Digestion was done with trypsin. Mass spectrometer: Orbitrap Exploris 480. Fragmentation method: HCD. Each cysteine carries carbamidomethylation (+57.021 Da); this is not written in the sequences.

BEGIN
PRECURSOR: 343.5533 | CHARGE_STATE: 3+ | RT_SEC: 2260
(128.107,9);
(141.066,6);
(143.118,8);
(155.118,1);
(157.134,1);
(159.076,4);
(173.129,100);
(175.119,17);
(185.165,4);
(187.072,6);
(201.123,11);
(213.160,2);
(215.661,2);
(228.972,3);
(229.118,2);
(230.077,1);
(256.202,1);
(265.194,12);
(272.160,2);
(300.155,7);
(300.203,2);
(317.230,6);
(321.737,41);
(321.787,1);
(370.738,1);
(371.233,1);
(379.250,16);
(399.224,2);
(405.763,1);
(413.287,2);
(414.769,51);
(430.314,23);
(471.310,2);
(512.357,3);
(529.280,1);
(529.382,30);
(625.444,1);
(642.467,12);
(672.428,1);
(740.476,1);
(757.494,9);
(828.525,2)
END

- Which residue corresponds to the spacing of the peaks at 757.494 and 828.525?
  Taking the difference yields 71.031, in agreement with alanine (A), residue mass 71.037.

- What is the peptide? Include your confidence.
  * SIADIVIK(+14.02)R	highly likely

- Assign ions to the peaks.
  159.076: internal AD-CO; 173.129: a2+; 175.119: y1+; 185.165: internal IV-CO; 187.072: internal AD; 201.123: b2+; 213.160: internal IV; 215.661: y3++; 229.118: internal DI; 256.202: internal IK(+14.02); 265.194: y4++; 272.160: b3+; 300.155: internal IAD; 300.203: y2-NH3+; 317.230: y2+; 321.737: y5++; 370.738: y6-NH3++; 379.250: y6++; 399.224: internal ADIV; 405.763: y7-H2O++; 413.287: y3-NH3+; 414.769: y7++; 430.314: y3+; 471.310: y8++; 512.357: y4-NH3+; 529.382: y4+; 625.444: y5-NH3+; 642.467: y5+; 757.494: y6+; 828.525: y7+